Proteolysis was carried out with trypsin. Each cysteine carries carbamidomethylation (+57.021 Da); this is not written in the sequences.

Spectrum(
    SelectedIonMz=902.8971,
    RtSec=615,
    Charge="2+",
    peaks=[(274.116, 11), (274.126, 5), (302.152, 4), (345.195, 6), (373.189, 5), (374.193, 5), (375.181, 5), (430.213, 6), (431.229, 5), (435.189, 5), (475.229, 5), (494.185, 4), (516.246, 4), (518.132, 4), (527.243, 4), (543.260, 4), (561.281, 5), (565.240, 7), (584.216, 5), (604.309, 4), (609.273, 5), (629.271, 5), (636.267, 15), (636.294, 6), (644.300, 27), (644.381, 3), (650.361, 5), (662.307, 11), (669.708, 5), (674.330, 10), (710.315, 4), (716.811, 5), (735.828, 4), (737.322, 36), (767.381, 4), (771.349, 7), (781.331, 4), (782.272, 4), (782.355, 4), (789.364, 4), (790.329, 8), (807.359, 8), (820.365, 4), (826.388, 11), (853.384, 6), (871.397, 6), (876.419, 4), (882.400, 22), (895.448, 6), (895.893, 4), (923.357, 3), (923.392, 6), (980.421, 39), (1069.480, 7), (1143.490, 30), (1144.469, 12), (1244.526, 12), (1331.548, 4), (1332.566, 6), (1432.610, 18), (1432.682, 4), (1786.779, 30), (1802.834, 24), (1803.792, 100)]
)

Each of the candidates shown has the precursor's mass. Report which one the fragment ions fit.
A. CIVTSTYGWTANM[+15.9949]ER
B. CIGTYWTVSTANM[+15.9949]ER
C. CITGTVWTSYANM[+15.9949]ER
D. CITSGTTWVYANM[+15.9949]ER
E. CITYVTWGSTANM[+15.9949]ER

A: CIVTSTYGWTANM[+15.9949]ER. Ion matches (b and y): 15 for A, 5 for B, 3 for C, 3 for D and 4 for E.

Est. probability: 99%
Annotation: y8 980.421, y6 737.322, y9 1143.490, b6-H2O 644.300, b8 882.400, y12 1432.610, y5 636.267, y10 1244.526, b6 662.307, b7-H2O 807.359, y4 565.240, a3 345.195, y7 923.392, y12²⁺ 716.811, b2 274.126, b5 561.281, b3 373.189, y11 1331.548, b5-H2O 543.260